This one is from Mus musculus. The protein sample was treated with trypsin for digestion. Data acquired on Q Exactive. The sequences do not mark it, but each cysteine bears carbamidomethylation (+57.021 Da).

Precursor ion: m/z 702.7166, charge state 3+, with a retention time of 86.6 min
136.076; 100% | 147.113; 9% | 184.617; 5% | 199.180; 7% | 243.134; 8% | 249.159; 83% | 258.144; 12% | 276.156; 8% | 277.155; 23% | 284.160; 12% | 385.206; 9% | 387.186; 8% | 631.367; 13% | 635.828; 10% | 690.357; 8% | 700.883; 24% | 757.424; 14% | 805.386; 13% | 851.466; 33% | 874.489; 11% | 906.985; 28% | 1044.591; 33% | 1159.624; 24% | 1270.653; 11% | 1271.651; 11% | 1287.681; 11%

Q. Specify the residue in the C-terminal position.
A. Lysine (K)

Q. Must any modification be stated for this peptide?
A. None to report.

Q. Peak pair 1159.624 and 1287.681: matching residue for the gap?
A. Measured gap 128.057 versus residue mass 128.059: a match to glutamine (Q).

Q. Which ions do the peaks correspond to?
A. 136.076 -> imm. Y; 147.113 -> y1; 243.134 -> int LE; 249.159 -> a2; 258.144 -> y2-H2O; 276.156 -> y2; 277.155 -> b2; 387.186 -> y3-H2O; 631.367 -> y5; 635.828 -> y11-NH3++; 700.883 -> y12++; 757.424 -> y13++; 874.489 -> y7; 906.985 -> b16-H2O++; 1044.591 -> y9; 1159.624 -> y10; 1270.653 -> y11-NH3; 1271.651 -> y11-NH3 13C; 1287.681 -> y11

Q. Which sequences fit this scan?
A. LYQSTLLQDGLKDLLEEK (0.99)

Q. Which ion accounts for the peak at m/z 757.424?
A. The peak at m/z 757.424 belongs to y13++, i.e. the last 13 residues (LLQDGLKDLLEEK), charge 2+.

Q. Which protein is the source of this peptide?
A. Kelch-like protein 41 (Klhl41, A2AUC9), residues 13 to 30.

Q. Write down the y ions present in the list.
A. y1, y2, y5, y7, y9, y10, y11, y12 and y13.